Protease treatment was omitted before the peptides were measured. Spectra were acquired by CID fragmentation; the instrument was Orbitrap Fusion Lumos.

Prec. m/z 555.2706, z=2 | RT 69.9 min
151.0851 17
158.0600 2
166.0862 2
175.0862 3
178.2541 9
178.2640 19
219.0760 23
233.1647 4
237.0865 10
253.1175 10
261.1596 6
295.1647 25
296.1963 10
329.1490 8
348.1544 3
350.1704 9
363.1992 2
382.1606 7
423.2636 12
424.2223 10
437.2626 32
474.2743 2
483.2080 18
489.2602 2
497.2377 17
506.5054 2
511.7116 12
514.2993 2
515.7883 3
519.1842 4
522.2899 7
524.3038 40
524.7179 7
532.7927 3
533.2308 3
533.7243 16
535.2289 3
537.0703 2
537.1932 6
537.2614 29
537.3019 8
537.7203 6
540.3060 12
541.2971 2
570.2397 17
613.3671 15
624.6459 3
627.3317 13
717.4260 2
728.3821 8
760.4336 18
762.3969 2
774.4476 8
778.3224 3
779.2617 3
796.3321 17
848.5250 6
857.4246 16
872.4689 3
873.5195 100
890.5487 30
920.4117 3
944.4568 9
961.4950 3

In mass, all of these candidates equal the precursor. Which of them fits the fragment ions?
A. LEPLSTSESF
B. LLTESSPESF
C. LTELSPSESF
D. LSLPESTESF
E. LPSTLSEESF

Answer: D
The b and y ions that match come to 8 for A, 6 for B, 6 for C, 11 for D and 6 for E.

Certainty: 99%
Fragment annotation: 166.0862 (y1), 253.1175 (y2), 296.1963 (b3-H2O), 382.1606 (y3), 483.2080 (y4), 522.2899 (b5-H2O), 540.3060 (b5), 570.2397 (y5), 627.3317 (b6), 728.3821 (b7), 778.3224 (y7-H2O), 796.3321 (y7), 857.4246 (b8), 944.4568 (b9)